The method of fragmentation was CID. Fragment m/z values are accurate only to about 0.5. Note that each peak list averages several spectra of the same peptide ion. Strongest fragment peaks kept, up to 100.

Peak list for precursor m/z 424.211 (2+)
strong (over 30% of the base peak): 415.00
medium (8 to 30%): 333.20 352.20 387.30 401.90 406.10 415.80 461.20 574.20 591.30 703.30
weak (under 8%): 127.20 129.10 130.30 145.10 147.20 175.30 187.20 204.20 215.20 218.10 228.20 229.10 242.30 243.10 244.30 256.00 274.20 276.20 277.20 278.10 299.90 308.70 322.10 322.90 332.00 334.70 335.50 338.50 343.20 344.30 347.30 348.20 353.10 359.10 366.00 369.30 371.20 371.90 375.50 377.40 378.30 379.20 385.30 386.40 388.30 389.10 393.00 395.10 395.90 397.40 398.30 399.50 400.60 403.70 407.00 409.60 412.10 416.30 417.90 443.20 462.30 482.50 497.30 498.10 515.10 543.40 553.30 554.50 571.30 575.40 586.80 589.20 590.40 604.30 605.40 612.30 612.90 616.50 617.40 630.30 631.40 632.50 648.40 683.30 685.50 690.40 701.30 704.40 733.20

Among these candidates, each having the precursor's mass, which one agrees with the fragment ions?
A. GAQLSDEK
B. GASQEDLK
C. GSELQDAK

Selected: C, GSELQDAK. Ion types: b and y; matched: 6 for A, 7 for B and 14 for C.

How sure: secure
Peak assignments:
147.20 → y1
218.10 → y2
333.20 → y3
461.20 → y4
574.20 → y5
703.30 → y6
352.20 → y6++
145.10 → b2
274.20 → b3
387.30 → b4
515.10 → b5
630.30 → b6
701.30 → b7
256.00 → b3-H2O
612.30 → b6-H2O
415.00 → p-H2O++
388.30 → b4 M+1
462.30 → y4 M+1
631.40 → b6 M+1
704.40 → y6 M+1